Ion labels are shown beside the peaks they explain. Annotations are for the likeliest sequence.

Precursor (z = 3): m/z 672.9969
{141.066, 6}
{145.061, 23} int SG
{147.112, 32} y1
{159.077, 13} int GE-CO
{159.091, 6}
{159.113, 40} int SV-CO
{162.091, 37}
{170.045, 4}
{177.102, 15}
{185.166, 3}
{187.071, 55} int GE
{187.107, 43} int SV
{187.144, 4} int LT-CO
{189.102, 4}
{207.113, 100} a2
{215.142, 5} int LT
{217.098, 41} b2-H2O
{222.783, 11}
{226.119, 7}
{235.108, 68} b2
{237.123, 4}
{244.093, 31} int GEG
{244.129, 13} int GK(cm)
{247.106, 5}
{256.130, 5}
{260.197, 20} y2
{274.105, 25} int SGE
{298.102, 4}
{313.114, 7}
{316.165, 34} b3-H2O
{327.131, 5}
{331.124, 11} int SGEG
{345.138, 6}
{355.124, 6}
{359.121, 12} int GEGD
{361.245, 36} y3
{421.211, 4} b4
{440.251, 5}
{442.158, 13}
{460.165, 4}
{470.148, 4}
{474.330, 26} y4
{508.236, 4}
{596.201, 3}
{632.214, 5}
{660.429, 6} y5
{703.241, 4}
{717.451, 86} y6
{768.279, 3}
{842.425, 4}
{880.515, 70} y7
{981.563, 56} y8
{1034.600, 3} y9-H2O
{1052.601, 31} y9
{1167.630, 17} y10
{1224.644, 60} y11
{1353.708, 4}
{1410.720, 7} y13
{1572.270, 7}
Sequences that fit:
  FSVSGEGEGDATYGK(cm)LTLK, likely

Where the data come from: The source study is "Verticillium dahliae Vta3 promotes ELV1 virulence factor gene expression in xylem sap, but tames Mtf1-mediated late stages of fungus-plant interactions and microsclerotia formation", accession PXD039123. Sample species: Verticillium dahliae JR2. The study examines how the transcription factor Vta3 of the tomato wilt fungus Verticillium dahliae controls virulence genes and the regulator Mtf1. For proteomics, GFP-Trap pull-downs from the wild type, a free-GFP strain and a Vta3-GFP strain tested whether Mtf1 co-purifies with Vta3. Mycelium grown 5 days in potato dextrose medium; protein extraction, GFP-Trap agarose pull-down, chloroform-methanol extraction, trypsin digest with RapiGest, StageTip cleanup; nanoLC-MS/MS on Q Exactive HF (HCD), MaxQuant/Perseus label-free analysis. Conditions of this sample: strain: JR2; material: mycelium; medium: potato dextrose medium; time: 5 days growth; extract: GFP-Trap pull-down eluate. Digestion: trypsin. MS/MS acquired on Q Exactive HF. The software merged each recognised isotope cluster into one peak at charge 1.